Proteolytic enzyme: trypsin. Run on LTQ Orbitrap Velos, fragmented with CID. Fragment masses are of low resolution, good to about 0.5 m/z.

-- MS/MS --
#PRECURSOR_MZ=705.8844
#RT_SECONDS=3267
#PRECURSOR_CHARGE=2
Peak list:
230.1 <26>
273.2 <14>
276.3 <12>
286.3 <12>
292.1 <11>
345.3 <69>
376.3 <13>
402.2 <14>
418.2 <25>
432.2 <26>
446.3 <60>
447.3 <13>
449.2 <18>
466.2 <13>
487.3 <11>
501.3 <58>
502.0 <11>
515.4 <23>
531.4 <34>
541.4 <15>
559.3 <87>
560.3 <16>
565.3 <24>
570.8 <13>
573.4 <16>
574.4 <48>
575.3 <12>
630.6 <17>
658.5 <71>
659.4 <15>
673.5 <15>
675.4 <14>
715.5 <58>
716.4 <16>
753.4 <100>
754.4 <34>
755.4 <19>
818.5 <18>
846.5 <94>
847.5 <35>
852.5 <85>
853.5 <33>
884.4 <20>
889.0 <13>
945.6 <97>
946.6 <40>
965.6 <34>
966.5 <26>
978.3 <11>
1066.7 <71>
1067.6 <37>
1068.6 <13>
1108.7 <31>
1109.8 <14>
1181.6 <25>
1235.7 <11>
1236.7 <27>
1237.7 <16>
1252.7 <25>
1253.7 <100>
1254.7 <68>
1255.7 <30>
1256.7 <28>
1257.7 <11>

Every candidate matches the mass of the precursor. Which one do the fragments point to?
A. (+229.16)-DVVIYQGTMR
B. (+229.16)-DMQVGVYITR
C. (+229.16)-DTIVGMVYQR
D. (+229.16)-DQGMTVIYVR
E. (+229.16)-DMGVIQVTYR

It is C, (+229.16)-DTIVGMVYQR. The b and y ions that match come to 4 for A, 4 for B, 15 for C, 3 for D and 3 for E.

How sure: 0.99
Labelled peaks:
m/z 466.2: y3
m/z 565.3: y4
m/z 753.4: y6
m/z 852.5: y7
m/z 965.6: y8
m/z 1066.7: y9
m/z 345.3: b1
m/z 446.3: b2
m/z 559.3: b3
m/z 658.5: b4
m/z 715.5: b5
m/z 846.5: b6
m/z 945.6: b7
m/z 1108.7: b8
m/z 1236.7: b9
m/z 286.3: y2-NH3
m/z 449.2: y3-NH3
m/z 541.4: b3-H2O
m/z 418.2: a2
m/z 531.4: a3
m/z 818.5: a6
m/z 447.3: b2 iso1
m/z 560.3: b3 iso1
m/z 659.4: b4 iso1
m/z 716.4: b5 iso1
m/z 754.4: y6 iso1
m/z 847.5: b6 iso1
m/z 853.5: y7 iso1
m/z 946.6: b7 iso1
m/z 966.5: y8 iso1
m/z 1067.6: y9 iso1
m/z 1109.8: b8 iso1
m/z 1237.7: b9 iso1